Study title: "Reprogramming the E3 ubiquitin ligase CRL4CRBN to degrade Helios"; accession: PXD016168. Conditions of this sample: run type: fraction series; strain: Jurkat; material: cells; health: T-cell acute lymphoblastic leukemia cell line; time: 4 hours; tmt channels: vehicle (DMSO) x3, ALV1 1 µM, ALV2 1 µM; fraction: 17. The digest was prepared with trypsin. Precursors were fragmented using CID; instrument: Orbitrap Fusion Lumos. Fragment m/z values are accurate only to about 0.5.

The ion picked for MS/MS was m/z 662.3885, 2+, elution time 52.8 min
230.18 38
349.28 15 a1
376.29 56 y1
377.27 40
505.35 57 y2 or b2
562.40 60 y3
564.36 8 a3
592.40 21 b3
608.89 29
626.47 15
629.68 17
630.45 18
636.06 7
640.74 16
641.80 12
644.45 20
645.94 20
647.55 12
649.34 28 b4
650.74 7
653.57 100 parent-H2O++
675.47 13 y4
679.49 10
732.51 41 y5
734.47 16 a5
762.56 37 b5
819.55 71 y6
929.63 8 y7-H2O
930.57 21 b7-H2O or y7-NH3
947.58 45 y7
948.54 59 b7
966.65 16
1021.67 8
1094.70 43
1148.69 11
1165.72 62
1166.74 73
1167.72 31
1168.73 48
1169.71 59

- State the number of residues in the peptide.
  Its length is 8 residues.

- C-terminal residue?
  Lysine, i.e. K.

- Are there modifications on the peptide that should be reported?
  Yes, this peptide carries a TMT 6/10/11-plex tag on the N-terminus and a TMT 6/10/11-plex tag on K8.

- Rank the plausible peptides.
  [+229.1629]-FQSGIGEK[+229.1629]
Chance of being right: 99%

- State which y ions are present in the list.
  y1, y3, y4, y5, y6 and y7.

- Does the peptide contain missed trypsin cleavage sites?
  No missed sites.

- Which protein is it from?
  Peroxisomal carnitine O-octanoyltransferase (CROT, Q9UKG9), residues 58 to 65.